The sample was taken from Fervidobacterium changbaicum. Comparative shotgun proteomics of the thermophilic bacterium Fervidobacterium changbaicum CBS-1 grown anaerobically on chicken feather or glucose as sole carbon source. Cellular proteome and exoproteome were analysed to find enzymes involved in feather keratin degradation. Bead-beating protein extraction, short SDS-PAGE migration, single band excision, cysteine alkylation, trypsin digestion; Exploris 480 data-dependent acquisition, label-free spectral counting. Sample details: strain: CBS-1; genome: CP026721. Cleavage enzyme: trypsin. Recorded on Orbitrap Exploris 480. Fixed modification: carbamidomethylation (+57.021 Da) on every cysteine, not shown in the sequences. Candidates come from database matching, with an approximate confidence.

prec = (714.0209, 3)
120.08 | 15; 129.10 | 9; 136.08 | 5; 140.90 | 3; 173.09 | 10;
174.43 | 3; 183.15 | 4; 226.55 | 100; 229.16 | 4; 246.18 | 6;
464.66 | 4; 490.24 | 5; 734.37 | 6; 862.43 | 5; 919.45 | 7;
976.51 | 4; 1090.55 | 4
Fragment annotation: y2 +VK 246.18; y6 734.37; y7 +Q 862.43; y8 +G 919.45; b8 976.51; b9 +N 1090.55; y1-H2O 129.10; y2-NH3 229.16; imm. F 120.08
Possible identities:
* KLIFDVEMNMGQMLEDVK (confidence 0.90)
Modifications: none
Molecular formula: C93H154N22O29S3
Calculated mass: 2139.0414 Da
Mass error: -0.3 ppm
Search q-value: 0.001
From protein: 3-methyl-2-oxobutanoate dehydrogenase subunit VorB (CBS1_01015, A0ABX5QPV0)
Protein's organism: Fervidobacterium changbaicum
Stretches of unproven order: K1-M8, M13-D16, V17-K18